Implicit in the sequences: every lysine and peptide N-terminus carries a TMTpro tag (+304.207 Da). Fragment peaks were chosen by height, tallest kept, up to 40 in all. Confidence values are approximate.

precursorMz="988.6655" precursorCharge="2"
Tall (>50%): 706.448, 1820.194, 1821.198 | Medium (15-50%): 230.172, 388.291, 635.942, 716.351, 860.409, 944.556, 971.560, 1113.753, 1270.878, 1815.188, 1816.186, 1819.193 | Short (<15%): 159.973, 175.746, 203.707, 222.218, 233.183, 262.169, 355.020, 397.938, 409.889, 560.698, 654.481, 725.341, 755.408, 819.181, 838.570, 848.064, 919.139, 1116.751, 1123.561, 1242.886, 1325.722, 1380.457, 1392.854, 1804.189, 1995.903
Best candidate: TKKPGTK 80%
Measured neutral mass: 1975.316 Da
What each peak is:
- 706.448: y4
- 838.570: b2
- 1242.886: a3
- 1270.878: b3

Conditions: The sample originates from Mus musculus. Recorded for this sample: run type: fraction series; material: neocortex; fraction: basic pH fraction 42. The proteins were cleaved with trypsin. The fragmentation method was HCD, and the measurements were made on Orbitrap Exploris 480.